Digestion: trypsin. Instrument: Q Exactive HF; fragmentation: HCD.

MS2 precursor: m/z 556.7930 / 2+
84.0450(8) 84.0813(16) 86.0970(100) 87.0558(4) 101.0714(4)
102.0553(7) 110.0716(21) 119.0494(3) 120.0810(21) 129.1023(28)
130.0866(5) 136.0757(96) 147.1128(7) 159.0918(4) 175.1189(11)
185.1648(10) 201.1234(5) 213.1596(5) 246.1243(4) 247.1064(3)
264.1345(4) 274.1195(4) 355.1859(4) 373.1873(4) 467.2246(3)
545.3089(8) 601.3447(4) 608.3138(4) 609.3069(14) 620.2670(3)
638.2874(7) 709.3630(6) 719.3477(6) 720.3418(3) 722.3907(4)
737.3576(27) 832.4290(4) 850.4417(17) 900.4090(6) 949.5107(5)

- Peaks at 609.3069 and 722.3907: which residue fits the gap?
  The gap amounts to 113.0838; the matching residue is leucine or isoleucine (L/I) at residue mass 113.0841.

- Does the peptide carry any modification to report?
  Yes, the peptide has oxidation on M7.

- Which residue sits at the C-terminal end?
  K (lysine).

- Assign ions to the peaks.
  y1 147.1128
y5 609.3069
y6 722.3907
b5 601.3447
y1-H2O 129.1023
y1-NH3 130.0866
y5-CH4SO 545.3089
b2-H2O 274.1195
b3-H2O 373.1873
a1 101.0714
a2 264.1345
VI-CO internal 185.1648
VI internal 213.1596
immonium Q-NH3 84.0450
immonium K-NH3 84.0813
immonium L/I 86.0970
immonium F 120.0810
immonium Y 136.0757

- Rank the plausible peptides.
  QYVIPAM(+15.99)FK [confident]

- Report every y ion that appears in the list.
  y1, y5 and y6.

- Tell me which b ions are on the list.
  b5.

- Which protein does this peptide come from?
  Cytoplasmic aconitate hydratase (pdam_00003912, A0A3M6U617, Pocillopora damicornis), residues 591 to 599; the same sequence is also encoded elsewhere (other genes: 1).

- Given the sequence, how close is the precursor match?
  Using the theoretical m/z of 556.7941, one obtains an error of -1.9 ppm.